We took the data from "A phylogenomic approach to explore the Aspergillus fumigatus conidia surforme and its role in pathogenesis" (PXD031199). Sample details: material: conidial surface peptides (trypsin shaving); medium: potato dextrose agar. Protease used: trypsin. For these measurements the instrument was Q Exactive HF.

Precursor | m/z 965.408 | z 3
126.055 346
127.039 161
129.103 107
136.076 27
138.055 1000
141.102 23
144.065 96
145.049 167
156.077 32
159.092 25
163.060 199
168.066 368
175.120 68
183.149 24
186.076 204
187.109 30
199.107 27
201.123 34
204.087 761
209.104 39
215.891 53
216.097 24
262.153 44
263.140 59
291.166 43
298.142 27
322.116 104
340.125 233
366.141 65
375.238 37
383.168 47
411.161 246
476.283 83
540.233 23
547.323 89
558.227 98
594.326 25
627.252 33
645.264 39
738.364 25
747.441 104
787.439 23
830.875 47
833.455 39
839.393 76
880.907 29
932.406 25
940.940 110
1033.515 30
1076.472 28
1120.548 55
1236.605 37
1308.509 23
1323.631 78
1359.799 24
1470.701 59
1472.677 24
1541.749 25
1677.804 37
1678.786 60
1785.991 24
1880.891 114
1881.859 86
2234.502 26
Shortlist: {"SDHAFSGN[Glycan:HexNAc2Hex5]DSLATLSR": "90%"}
Theoretical neutral mass: 2893.1983 Da | Explained intensity: 67% | Bonds covered: 11 of 15 | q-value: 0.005 | Source protein: 6-phosphogluconolactonase (ALT_4358, A0AAN5YU54) | Position in protein: 309-324 | Neutral mass: 2893.202 Da
Marked peaks:
138.055,oxonium HexNAc fragment
144.065,oxonium HexNAc fragment
168.066,oxonium HexNAc-2H2O
175.120,y1
186.076,oxonium HexNAc-H2O
201.123,internal SL
204.087,oxonium HexNAc
209.104,internal HA
262.153,y2
322.116,b3-H2O
340.125,b3
366.141,oxonium HexHexNAc
375.238,y3
383.168,a4
411.161,b4
476.283,y4
547.323,y5
558.227,b5
627.252,b6-H2O
645.264,b6
738.364,y14^2
747.441,y7
839.393,Y0^2
940.940,Y1^2
1033.515,y10
1120.548,y11
1677.804,Y0
1880.891,Y1